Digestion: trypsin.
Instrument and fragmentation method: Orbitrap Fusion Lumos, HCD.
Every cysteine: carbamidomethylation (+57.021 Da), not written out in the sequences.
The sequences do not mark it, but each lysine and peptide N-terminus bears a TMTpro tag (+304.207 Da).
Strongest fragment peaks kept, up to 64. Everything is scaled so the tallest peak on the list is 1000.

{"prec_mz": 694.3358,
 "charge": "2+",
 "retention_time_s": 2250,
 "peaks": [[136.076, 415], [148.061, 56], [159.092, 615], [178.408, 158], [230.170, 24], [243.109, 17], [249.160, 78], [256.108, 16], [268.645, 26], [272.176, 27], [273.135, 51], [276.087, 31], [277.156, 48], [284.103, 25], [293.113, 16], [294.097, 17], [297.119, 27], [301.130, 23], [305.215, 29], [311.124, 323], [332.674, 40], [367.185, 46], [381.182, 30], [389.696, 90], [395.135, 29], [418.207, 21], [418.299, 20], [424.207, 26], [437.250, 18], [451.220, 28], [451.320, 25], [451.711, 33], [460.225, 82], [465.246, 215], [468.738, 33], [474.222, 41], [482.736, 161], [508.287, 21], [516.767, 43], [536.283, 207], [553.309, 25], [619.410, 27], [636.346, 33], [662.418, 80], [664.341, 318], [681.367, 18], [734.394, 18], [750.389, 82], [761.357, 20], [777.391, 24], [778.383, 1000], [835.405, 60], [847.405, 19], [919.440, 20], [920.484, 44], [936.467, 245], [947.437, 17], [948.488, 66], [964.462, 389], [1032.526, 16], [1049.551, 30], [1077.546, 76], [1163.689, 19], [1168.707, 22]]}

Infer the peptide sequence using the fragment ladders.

The 2+ precursor ion, m/z 694.3358, has neutral mass 1386.657 Da.

y ladder from the C-terminus, baseline water + proton = 19.018:
y1 148.061: +129.043 = E
y2 311.124: +163.063 = Y
y3 424.207: +113.083 = L/I
Subtract the last y ion from the whole peptide (MH+): 963.46 = a stretch of undetermined residues

Stepping through the b ions from the N-terminus, beginning from a proton (1.007):
b1 465.246: +464.239 = C(+57.02) with the terminal +304.21
b2 536.283: +71.037 = A
b3 664.341: +128.058 = Q
b4 778.383: +114.042 = N
b5 964.462: +186.079 = W
b6 1077.546: +113.084 = L/I
Final b -> MH+ less water: 292.11 = tentatively E + Y, order unknown

The peptide assignment is CAQNWIYE, for which the calculated mass is 1386.656 Da. Note that the steps do not separate L from I.

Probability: 99%
Fragment assignments:
* 136.08 = imm(Y)
* 148.06 = y1
* 159.09 = imm(W)
* 243.11 = QN internal
* 249.16 = IY-CO internal
* 273.14 = NW-CO internal
* 277.16 = IY internal
* 293.11 = y2-H2O
* 301.13 = NW internal
* 305.22 = tag ion
* 311.12 = y2
* 424.21 = y3
* 437.25 = a1
* 465.25 = b1
* 508.29 = a2
* 536.28 = b2
* 636.35 = a3
* 664.34 = b3
* 750.39 = a4
* 761.36 = b4-NH3
* 778.38 = b4
* 936.47 = a5
* 947.44 = b5-NH3
* 964.46 = b5
* 1049.55 = a6
* 1077.55 = b6